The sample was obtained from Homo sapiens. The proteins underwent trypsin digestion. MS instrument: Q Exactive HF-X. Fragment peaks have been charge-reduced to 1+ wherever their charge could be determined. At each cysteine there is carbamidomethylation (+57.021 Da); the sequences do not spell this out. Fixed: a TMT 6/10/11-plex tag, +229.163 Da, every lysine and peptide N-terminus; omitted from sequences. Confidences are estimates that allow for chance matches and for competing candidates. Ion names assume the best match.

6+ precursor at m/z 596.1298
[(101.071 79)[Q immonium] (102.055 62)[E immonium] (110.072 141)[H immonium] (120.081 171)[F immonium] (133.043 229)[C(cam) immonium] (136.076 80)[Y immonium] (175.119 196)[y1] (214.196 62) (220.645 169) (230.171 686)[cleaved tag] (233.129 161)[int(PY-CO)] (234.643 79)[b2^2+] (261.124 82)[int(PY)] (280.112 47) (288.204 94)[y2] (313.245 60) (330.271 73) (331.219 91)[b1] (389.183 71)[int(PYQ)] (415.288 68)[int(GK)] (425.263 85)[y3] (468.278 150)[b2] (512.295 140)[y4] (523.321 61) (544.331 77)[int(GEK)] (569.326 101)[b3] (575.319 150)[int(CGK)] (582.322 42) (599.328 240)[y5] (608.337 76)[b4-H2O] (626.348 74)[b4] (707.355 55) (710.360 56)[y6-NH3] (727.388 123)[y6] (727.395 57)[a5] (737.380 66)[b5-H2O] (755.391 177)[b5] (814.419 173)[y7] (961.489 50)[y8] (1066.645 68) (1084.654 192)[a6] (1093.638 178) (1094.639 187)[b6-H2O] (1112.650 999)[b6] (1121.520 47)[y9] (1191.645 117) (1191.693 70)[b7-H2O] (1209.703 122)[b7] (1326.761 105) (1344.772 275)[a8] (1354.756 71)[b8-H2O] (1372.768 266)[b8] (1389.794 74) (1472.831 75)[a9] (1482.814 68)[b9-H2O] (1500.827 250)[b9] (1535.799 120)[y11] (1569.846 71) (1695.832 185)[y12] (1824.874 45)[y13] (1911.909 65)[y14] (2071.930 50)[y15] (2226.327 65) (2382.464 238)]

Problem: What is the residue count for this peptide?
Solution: Number of residues: 24.

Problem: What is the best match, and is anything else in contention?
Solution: THTGEKPYQCSECGKCFSQSSHLR - 0.99

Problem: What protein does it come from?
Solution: Zinc finger protein 22 (ZNF22, P17026), residues 160 to 183.

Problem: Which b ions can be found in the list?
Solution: b1, b2, b3, b4, b5, b6, b7, b8 and b9.